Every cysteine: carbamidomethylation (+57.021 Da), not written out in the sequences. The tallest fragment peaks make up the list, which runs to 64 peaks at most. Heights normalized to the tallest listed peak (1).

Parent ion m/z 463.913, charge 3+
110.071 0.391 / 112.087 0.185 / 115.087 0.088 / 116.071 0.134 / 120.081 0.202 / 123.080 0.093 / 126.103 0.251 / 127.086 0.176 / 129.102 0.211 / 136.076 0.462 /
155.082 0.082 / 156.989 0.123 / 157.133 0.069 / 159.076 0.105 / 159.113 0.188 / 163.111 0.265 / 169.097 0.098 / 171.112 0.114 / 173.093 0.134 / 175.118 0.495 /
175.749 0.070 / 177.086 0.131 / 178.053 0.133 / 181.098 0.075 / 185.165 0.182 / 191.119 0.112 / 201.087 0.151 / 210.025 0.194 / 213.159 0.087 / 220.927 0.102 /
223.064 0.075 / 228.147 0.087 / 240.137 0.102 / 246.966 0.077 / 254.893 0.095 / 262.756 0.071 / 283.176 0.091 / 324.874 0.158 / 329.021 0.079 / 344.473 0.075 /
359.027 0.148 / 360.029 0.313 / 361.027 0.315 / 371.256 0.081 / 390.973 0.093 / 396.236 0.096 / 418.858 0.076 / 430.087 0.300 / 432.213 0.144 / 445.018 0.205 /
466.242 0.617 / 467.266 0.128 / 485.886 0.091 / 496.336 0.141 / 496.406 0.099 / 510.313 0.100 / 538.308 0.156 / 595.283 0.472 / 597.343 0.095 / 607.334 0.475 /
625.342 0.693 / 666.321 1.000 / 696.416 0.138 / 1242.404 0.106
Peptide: ARPAAASVAEYQR
Conf.: confident, 99%
Next best: -
Chemical formula: C59H96N20O19
Monoisotopic mass: 1388.7161 Da
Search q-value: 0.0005
Precursor neutral mass: 1388.717 Da
Peak identities: y5 (666.32), b7 (625.34), y3 (466.24), y1 (175.12), b7-H2O (607.33), y4 (595.28), imm. Y (136.08), imm. R-NH3 (112.09), b6 (538.31), b5 (467.27), int. PAA (240.14), a6 (510.31), b4 (396.24), a7 (597.34), b2 (228.15)

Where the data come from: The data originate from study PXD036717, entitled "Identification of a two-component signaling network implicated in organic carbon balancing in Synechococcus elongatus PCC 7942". The sample under study is from Synechococcus elongatus PCC 7942 = FACHB-805. Experimental condition: strain: PCC 7942; material: cells; genotype: sucrose export strain (CscB-SPS); extract: streptavidin-enriched biotinylated proteins; comparison: NblS-APEX2 bait versus parent strain without fusion. The digest was prepared with trypsin. Measured on Q Exactive. Note that fragments of known charge are reported as if singly charged.